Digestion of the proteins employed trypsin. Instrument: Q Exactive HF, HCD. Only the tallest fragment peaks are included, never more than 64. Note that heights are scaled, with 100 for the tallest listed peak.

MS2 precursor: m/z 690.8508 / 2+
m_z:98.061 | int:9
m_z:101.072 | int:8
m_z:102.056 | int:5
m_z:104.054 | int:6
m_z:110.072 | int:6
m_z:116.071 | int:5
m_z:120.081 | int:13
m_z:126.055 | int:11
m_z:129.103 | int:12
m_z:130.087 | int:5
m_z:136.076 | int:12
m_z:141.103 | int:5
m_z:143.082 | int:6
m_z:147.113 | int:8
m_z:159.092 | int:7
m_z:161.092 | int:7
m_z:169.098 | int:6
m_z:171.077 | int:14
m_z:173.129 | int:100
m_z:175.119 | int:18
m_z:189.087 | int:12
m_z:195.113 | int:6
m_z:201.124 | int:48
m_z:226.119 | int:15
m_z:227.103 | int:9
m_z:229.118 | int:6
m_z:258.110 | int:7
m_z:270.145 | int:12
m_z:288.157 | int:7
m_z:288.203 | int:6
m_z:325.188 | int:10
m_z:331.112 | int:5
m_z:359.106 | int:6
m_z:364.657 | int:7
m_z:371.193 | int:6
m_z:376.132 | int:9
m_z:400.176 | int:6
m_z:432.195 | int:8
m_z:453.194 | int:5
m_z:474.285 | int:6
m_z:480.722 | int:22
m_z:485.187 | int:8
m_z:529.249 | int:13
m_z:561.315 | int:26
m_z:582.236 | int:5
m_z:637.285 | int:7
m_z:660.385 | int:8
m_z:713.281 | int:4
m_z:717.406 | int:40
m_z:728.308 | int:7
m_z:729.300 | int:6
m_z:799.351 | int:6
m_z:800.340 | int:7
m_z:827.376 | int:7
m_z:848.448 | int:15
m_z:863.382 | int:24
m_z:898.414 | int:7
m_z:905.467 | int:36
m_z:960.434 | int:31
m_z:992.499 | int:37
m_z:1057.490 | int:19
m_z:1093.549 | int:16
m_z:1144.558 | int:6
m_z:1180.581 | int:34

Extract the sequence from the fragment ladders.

Precursor m/z 690.8508 at 2+ works out to 1379.687 Da neutral mass.

y ladder from the C-terminus, baseline water + proton = 19.018:
y1 175.119: +156.101 = R
y2 288.203: +113.084 = L/I
y3 474.285: +186.082 = W
y4 561.315: +87.030 = S
y5 660.385: +99.070 = V
y6 717.406: +57.021 = G
y7 848.448: +131.042 = M
y8 905.467: +57.019 = G
y9 992.499: +87.032 = S
y10 1093.549: +101.050 = T
y11 1180.581: +87.032 = S
From the last y ion up to MH+: 200.11 = possibly L/I + S, or T + V

b ions: N-terminus first, starting mass one proton (1.007):
b2 201.124: +200.117 = possibly L/I + S, or T + V
b3 288.157: +87.033 = S

Partial sequence: (200.117 Da)STSGMGVSWLR. Mass does not tell L from I, so L stands for either.

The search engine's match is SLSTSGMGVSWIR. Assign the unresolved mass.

- SL: calculated 200.116, observed 200.117
The peptide's calculated mass is 1379.687 Da.

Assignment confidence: 0.99
Ions assigned: a2+ 173.129, b2+ 201.124, y6+ 717.406, y9+ 992.499, y8+ 905.467, y11+ 1180.581, y4+ 561.315, y1+ 175.119, y10+ 1093.549, y7+ 848.448, internal-ST-H2O 171.077, b3-H2O+ 270.145, internal-ST 189.087, y5+ 660.385, b3+ 288.157, W immonium 159.092, internal-ST-CO 161.092, y3+ 474.285, y2+ 288.203, M immonium 104.054, b4-H2O+ 371.193